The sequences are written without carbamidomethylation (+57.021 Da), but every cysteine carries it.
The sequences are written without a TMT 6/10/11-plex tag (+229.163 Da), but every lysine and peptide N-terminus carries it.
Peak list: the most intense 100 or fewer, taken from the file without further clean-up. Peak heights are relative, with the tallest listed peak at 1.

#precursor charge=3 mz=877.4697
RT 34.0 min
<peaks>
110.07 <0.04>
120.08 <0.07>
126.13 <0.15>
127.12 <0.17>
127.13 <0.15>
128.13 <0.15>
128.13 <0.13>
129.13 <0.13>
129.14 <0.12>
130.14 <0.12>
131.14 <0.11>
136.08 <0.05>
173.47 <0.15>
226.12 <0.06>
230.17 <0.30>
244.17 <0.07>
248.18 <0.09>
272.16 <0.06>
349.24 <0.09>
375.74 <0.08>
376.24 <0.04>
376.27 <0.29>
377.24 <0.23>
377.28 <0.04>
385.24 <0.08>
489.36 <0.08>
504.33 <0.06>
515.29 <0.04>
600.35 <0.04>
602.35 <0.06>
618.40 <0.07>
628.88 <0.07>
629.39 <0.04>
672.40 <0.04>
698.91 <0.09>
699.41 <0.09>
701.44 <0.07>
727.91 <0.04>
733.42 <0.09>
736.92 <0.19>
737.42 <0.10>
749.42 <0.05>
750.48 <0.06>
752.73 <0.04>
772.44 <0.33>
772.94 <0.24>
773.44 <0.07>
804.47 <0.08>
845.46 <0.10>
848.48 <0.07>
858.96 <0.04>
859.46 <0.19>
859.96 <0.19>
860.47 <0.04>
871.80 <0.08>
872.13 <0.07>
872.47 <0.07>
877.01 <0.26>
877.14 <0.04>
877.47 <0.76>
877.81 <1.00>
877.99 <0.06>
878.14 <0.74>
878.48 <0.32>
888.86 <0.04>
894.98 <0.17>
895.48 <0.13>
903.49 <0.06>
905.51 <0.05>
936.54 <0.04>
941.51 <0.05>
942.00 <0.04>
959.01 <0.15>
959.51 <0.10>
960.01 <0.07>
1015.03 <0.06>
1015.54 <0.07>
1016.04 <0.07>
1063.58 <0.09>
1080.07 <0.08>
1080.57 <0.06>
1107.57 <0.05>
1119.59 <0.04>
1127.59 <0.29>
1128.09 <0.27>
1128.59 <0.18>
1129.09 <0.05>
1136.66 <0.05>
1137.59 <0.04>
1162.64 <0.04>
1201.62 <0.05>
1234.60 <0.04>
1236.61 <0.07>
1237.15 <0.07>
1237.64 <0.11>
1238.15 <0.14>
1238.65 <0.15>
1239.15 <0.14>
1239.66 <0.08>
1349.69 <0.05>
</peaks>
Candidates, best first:
- FPQFQQNDLFSLADAFRK | 0.99
Modified residues: only the fixed ones
Molecular formula: C117[13C]8H186N28[15N]2O32
Theoretical neutral mass: 2629.4059 Da
Bond coverage: 8 of 17
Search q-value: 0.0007
Fragment annotation: 877.81 parent³⁺ M+1 | 877.47 parent³⁺ | 878.14 parent³⁺ M+2 | 878.48 parent³⁺ M+3 | 230.17 whole tag | 1127.59 y17²⁺ | 376.27 y1 | 1128.09 y17²⁺ M+1 | 377.24 b1 | 859.46 b5-H2O | 1128.59 y17²⁺ M+2 | 127.12 reporter ion | 126.13 reporter ion | 127.13 reporter ion | 128.13 reporter ion | 129.13 reporter ion | 128.13 reporter ion | 129.14 reporter ion | 130.14 reporter ion | 131.14 reporter ion | 699.41 y10²⁺ M+1 | 349.24 a1 | 698.91 y10²⁺ | 871.80 parent-NH3³⁺ | 375.74 y4²⁺ | 120.08 immonium F | 1015.54 y15²⁺ M+1 | 1016.04 y15²⁺ M+2 | 872.13 parent-NH3³⁺ M+1 | 848.48 y5-NH3 | 872.47 parent-NH3³⁺ M+2 | 602.35 b3 | 1015.03 y15²⁺ | 272.16 int. SLA | 750.48 y4 | 1129.09 y17²⁺ M+3 | 749.42 b4 | 1136.66 y8 | 941.51 y14²⁺ | 377.28 y1 M+1 | 1234.60 b8 | 936.54 y6 | 860.47 b5-H2O M+1 | 942.00 y14²⁺ M+1 | 376.24 y4²⁺ M+1

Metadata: The sample under study is from Thermochaetoides thermophila. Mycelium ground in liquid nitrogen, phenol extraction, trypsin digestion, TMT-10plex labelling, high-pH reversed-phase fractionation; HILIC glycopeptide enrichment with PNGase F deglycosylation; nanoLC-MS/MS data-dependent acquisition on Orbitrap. Protease for the digest: trypsin. The measurements used Q Exactive Plus as the mass spectrometer and HCD for fragmentation.